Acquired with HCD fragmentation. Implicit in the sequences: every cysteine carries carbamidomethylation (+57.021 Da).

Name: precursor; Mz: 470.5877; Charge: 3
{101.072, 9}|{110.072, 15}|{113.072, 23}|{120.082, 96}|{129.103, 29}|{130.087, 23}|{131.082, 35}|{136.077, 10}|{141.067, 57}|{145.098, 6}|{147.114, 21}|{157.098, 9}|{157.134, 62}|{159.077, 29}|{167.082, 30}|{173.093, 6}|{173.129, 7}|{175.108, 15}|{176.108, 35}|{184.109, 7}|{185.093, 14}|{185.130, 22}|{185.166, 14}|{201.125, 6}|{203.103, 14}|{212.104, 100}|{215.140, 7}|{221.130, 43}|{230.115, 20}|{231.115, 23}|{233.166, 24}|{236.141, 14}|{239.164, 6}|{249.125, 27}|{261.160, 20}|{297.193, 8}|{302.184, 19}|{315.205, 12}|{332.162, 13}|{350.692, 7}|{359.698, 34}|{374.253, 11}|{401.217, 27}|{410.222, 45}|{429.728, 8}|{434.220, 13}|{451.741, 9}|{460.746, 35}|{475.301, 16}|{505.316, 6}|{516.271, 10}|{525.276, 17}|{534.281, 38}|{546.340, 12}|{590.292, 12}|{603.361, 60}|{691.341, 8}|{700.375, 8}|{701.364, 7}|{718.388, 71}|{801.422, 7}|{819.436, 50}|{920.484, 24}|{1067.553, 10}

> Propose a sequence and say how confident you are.
1. GTAIFTTN(+0.98)GATARK | very high, 99%

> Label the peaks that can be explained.
147.114 y1, 374.253 y3, 475.301 y4, 546.340 y5, 603.361 y6, 302.184 y6 2+, 718.388 y7, 359.698 y7 2+, 819.436 y8, 410.222 y8 2+, 920.484 y9, 460.746 y9 2+, 1067.553 y10, 534.281 y10 2+, 159.077 b2, 230.115 b3, 129.103 y1-H2O, 130.087 y1-NH3, 700.375 y7-H2O, 701.364 y7-NH3, 350.692 y7-H2O 2+, 801.422 y8-H2O, 401.217 y8-H2O 2+, 451.741 y9-H2O 2+, 525.276 y10-H2O 2+, 141.067 b2-H2O, 212.104 b3-H2O, 131.082 a2, 145.098 TA-CO internal, 157.134 AI-CO internal, 173.093 TA internal, 175.108 TT-CO internal, 185.093 TT-H2O internal, 185.130 AI internal, 203.103 TT internal, 221.130 FT-CO internal, 231.115 FT-H2O internal, 233.166 IF-CO internal, 249.125 FT internal, 261.160 IF internal, 120.082 immonium F

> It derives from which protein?
Methylmalonate-semialdehyde/malonate-semialdehyde dehydrogenase [acylating], mitochondrial (ALDH6A1, Q02252), residues 446 to 459.